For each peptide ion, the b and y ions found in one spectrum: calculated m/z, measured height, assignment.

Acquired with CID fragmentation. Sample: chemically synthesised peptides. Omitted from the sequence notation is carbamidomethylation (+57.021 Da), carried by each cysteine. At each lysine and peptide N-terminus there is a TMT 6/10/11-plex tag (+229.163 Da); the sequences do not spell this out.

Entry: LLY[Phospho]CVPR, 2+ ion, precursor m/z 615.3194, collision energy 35
-----
1055.520, 120 [b6]
958.467, 999 [b5]
887.385, 529 [y6]
859.399, 300 [b4]
774.300, 180 [y5]
699.368, 110 [b3]
531.271, 70 [y4]
456.338, 170 [b2]
444.196, 30 [y6^2+]
371.240, 40 [y3]
343.254, 370 [b1]
272.172, 749 [y2]
175.119, 50 [y1]
-----

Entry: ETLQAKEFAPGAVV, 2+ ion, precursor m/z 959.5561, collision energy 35
-----
1559.899, 20 [y13]
1476.846, 370 [b9]
1458.852, 20 [y12]
1405.809, 100 [b8]
1345.768, 20 [y11]
1258.741, 50 [b7]
1217.709, 40 [y10]
1146.672, 30 [y9]
1129.698, 40 [b6]
901.017, 869 [b13^2+]
851.482, 809 [b12^2+]
815.964, 200 [b11^2+]
789.414, 10 [y8]
787.453, 40 [b10^2+]
772.440, 40 [b5]
738.927, 999 [b9^2+]
729.930, 10 [y12^2+]
703.408, 360 [b8^2+]
701.403, 60 [b4]
673.388, 10 [y11^2+]
629.874, 180 [b7^2+]
573.345, 30 [b3]
513.303, 30 [y6]
460.260, 20 [b2]
442.266, 110 [y5]
359.213, 30 [b1]
-----

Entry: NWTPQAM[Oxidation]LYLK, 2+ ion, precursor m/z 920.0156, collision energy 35
-----
1495.818, 100 [y10]
1463.755, 190 [b10]
1350.671, 130 [b9]
1309.739, 220 [y9]
1208.691, 929 [y8]
1187.608, 80 [b8]
1111.638, 20 [y7]
1074.524, 70 [b7]
983.580, 60 [y6]
927.489, 90 [b6]
912.543, 60 [y5]
856.451, 150 [b5]
765.507, 120 [y4]
748.413, 30 [y10^2+]
655.373, 20 [y9^2+]
652.423, 200 [y3]
631.340, 999 [b3]
604.849, 50 [y8^2+]
530.292, 340 [b2]
489.360, 230 [y2]
376.276, 260 [y1]
344.213, 140 [b1]
-----